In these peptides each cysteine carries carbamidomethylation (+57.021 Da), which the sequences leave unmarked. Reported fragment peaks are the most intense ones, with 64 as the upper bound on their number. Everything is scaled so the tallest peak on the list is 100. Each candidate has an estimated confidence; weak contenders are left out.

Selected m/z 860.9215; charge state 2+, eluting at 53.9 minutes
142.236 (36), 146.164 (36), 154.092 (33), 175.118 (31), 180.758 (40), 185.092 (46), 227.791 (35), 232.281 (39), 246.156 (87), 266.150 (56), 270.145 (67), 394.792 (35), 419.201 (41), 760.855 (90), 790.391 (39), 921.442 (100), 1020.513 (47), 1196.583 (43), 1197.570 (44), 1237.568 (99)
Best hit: ISPSVGCVMTGSIADAR (confidence 90%)
Precursor mass error: +0.0 ppm
Share of listed intensity explained: 52%
Cleavages seen: 7 of 16
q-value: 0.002
Source protein: Proteasome subunit alpha type (ASPBRDRAFT_51778, A0A1L9UWU6)
Location: 69-85
Taxon: Aspergillus brasiliensis
Observed mass: 1719.828 Da
Labelled peaks: y1 = 175.118, int(SP) = 185.092, y2 = 246.156, y15²⁺ = 760.855, y8 = 790.391, y9 = 921.442, y10 = 1020.513, y12 = 1237.568

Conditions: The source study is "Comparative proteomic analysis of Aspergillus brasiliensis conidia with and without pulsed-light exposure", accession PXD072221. Organism: Aspergillus brasiliensis CBS 101740. Proteins were cut into peptides with trypsin. Instrument | Q Exactive HF.